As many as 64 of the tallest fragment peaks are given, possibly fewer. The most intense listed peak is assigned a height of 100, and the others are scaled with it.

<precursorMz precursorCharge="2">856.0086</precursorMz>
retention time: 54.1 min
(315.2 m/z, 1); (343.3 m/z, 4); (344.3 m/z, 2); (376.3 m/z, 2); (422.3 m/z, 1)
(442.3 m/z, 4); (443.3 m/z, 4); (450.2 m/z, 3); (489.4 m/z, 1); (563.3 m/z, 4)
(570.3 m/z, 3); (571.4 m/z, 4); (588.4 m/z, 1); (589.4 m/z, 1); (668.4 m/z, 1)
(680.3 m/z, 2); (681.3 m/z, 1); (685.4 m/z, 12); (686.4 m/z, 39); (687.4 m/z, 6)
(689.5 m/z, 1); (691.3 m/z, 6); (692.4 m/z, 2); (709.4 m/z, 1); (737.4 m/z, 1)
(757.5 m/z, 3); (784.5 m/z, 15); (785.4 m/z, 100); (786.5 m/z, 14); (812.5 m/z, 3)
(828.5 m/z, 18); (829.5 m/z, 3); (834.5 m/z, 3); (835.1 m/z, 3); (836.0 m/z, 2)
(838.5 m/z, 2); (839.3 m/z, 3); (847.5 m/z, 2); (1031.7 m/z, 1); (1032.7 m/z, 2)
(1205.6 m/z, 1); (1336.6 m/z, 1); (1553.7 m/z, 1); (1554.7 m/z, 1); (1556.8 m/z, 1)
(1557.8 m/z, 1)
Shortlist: {"(tmt)-GTYQ(deam)GLTATVLK(tmt)": "fair, 75%", "other": "speculative, 25%"}
Precursor neutral mass: 1710.003 Da
Fragment ions: y1 = 376.3 | y2 = 489.4 | y3-H2O = 570.3 | y3-NH3 = 571.4

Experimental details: The sample under study is from Mus musculus. enzyme=trypsin. Setup: LTQ Orbitrap Velos, CID. Fragment masses are of low resolution, good to about 0.5 m/z.